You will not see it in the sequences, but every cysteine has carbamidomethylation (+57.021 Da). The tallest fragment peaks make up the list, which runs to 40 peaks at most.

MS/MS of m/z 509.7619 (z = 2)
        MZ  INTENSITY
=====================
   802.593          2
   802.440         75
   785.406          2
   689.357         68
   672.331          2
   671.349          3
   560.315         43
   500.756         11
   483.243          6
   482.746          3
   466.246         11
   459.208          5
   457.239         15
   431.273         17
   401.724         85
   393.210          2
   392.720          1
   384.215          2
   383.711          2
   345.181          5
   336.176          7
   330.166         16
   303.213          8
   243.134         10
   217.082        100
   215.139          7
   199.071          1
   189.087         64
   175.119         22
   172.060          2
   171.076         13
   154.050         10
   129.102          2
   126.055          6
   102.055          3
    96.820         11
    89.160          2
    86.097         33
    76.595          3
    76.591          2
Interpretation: SELEEQKR
Assignment confidence: 0.99
Modifications: none
Formula: C41H71N13O17
Bonds covered: 7 of 7
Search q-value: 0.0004
Measured neutral mass: 1017.509 Da
Annotation: {"175.119": "y1", "303.213": "y2", "431.273": "y3", "560.315": "y4", "689.357": "y5", "345.181": "y5²⁺", "802.440": "y6", "401.724": "y6²⁺", "466.246": "y7²⁺", "217.082": "b2", "330.166": "b3", "459.208": "b4", "671.349": "y5-H2O", "672.331": "y5-NH3", "336.176": "y5-H2O²⁺", "392.720": "y6-H2O²⁺", "393.210": "y6-NH3²⁺", "457.239": "y7-H2O²⁺", "199.071": "b2-H2O", "189.087": "a2", "500.756": "precursor-H2O²⁺", "215.139": "internal-EL-CO", "243.134": "internal-EL", "86.097": "immonium L/I", "102.055": "immonium E"}

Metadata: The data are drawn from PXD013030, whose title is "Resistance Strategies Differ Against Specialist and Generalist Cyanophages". Sample conditions: organism: Synechococcus; treatment: cyanophage infection. Cleaved with trypsin. Setup: Q Exactive, HCD.